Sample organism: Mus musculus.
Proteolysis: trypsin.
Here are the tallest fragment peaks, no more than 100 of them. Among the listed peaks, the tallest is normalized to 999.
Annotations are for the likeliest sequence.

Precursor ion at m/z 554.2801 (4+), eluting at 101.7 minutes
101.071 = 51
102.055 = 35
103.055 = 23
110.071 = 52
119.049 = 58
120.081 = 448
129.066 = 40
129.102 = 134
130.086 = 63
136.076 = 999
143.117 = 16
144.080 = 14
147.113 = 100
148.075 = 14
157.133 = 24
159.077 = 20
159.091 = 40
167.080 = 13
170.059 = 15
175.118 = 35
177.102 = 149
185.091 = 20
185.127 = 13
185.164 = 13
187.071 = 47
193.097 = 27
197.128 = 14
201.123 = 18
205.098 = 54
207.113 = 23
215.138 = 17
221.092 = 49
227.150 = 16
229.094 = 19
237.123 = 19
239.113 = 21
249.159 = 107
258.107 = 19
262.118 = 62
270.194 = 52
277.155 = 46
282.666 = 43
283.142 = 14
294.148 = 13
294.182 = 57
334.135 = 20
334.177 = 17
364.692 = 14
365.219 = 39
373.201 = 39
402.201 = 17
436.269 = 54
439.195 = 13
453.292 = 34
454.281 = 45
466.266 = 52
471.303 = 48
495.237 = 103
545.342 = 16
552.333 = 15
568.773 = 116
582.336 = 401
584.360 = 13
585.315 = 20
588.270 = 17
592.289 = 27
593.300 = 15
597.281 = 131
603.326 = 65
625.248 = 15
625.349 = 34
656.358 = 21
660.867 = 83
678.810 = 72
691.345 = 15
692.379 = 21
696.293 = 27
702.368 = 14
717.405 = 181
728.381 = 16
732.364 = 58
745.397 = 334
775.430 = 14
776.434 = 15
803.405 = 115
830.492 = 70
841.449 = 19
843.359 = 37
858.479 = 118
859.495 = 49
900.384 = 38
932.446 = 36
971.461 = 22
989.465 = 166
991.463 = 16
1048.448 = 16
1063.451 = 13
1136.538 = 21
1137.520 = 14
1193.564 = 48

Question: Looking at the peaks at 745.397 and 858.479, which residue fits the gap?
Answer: The residue matching the gap of 113.082 is leucine or isoleucine (L/I), residue mass 113.084.

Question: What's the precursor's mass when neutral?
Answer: Neutral mass = 4 × (m/z − 1.00728) = 2213.091 Da.

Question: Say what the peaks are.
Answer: 147.113 is y1 +K; 294.182 is y2 +F; 365.219 is y3 +A; 466.266 is y4 +T; 603.326 is y5 +H; 732.364 is y6 +E; 803.405 is y7 +A; 402.201 is y7++; 932.446 is y8 +E; 989.465 is y9 +G; 495.237 is y9++; 1136.538 is y10 +F; 568.773 is y10++; 1193.564 is y11 +G; 597.281 is y11++; 678.810 is y12++ +Y; 270.194 is b2 +RL; 454.281 is b4 +PS; 582.336 is b5 +Q; 745.397 is b6 +Y; 373.201 is b6++; 858.479 is b7 +L; 129.102 is y1-H2O; 130.086 is y1-NH3; 277.155 is y2-NH3; 585.315 is y5-H2O; 971.461 is y9-H2O; 588.270 is y11-H2O++; 175.118 is b3-H2O++; 436.269 is b4-H2O; 282.666 is b5-H2O++; 728.381 is b6-NH3; 364.692 is b6-NH3++; 841.449 is b7-NH3; 717.405 is a6; 830.492 is a7; 159.077 is internal GE-CO; 167.080 is internal PS-H2O; 177.102 is internal GF-CO; 185.091 is internal PS; 187.071 is internal GE; 193.097 is internal YG-CO; 205.098 is internal GF; 221.092 is internal YG; 239.113 is internal HT; 258.107 is internal GEA; 262.118 is internal GFG; 334.177 is internal LYG; 439.195 is internal AEHT; 101.071 is immonium Q; 102.055 is immonium E; 110.071 is immonium H; 120.081 is immonium F; 136.076 is immonium Y

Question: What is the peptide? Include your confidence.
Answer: RLPSQYLYGFGEAEHTAFK
Estimated confidence: almost certain
Could also be: none

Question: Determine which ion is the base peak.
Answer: The ion immonium Y accounts for m/z 136.076: the immonium ion of tyrosine.

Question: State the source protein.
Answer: Sucrase-isomaltase, intestinal (Sis, F8VQM5), residues 1096 to 1114.

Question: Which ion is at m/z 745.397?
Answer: The signal at m/z 745.397 corresponds to b6, namely the first 6 residues (RLPSQY), charge 1+.